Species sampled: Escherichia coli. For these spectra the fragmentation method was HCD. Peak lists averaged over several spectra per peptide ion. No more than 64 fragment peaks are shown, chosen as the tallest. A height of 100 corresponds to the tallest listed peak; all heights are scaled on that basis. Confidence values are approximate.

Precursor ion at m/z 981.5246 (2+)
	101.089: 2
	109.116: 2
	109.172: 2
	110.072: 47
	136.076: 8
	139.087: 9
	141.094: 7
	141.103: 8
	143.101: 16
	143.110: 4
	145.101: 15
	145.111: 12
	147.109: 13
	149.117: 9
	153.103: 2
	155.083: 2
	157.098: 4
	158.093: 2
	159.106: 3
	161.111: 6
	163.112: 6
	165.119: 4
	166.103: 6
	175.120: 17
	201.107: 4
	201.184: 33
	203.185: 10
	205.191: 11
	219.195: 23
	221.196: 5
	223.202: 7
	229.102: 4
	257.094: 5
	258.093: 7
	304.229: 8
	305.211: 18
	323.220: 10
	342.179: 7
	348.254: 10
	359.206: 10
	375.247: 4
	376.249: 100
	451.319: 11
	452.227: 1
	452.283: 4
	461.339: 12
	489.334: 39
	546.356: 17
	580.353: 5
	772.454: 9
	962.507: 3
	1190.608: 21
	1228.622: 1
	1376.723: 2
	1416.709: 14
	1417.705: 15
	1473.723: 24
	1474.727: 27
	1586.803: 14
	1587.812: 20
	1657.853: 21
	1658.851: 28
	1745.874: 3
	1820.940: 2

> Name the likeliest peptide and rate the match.
[iTRAQ8plex]-ALGPEPMAAAYVQPSR, very strong, 99%

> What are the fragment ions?
mz,ion
136.076,Y immonium
158.093,y1-NH3
175.120,y1
305.211,whole tag
342.179,y3-NH3
348.254,a1
359.206,y3
376.249,b1
461.339,a2
489.334,b2
546.356,b3
772.454,b5
962.507,y9
1190.608,y11
1376.723,b11
1416.709,y13
1417.705,y13 13C
1473.723,y14
1474.727,y14 13C
1586.803,y15
1587.812,y15 13C

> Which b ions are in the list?
b1, b2, b3, b5 and b11.

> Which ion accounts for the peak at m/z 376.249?
For m/z 376.249, the assignment is b1: the first residue (A), charge 1+.

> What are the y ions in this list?
y1, y3, y9, y11, y13, y14 and y15.